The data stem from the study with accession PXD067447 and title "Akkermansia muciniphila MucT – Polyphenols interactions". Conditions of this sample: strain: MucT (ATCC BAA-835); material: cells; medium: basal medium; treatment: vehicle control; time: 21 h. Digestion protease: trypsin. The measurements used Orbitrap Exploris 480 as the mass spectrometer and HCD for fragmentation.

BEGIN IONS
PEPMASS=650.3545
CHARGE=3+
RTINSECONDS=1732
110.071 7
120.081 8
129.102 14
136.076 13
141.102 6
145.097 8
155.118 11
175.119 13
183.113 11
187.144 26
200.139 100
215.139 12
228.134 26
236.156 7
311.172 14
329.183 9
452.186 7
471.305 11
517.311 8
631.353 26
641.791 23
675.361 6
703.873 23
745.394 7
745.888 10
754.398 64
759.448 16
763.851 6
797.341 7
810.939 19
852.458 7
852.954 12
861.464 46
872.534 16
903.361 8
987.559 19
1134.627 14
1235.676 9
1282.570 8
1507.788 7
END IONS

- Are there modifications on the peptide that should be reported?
  Nope.

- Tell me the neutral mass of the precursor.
  Using (m/z − 1.00728) × 3, the mass is 1948.042 Da.

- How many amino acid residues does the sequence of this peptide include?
  18 amino acid residues.

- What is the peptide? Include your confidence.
  NITITGNTFDLKNGTAIR, very high, 99%

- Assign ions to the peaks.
  - a2, 200.139
- y14^2, 754.398
- y16^2, 861.464
- internal IT-CO, 187.144
- b2, 228.134
- y6, 631.353
- y13^2, 703.873
- y9, 987.559
- y15^2, 810.939
- y7, 759.448
- y8, 872.534
- y10, 1134.627
- b3-H2O, 311.172
- y1, 175.119
- internal IT, 215.139
- y16-NH3^2, 852.954
- y14-NH3^2, 745.888
- b3, 329.183
- y11, 1235.676
- Imm-F, 120.081
- y5, 517.311
- b14^2, 745.394
- y14, 1507.788
- y16-H2O^2, 852.458
- y12^2, 675.361

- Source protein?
  Alpha-1,3-galactosidase A (glaA, B2UL12), residues 549 to 566.

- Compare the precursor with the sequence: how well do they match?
  m/z calculated: 650.3532. Resulting error: +2.0 ppm.

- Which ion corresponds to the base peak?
  mz=200.139; ion=a2; description=the first 2 residues (NI), charge 1+, minus CO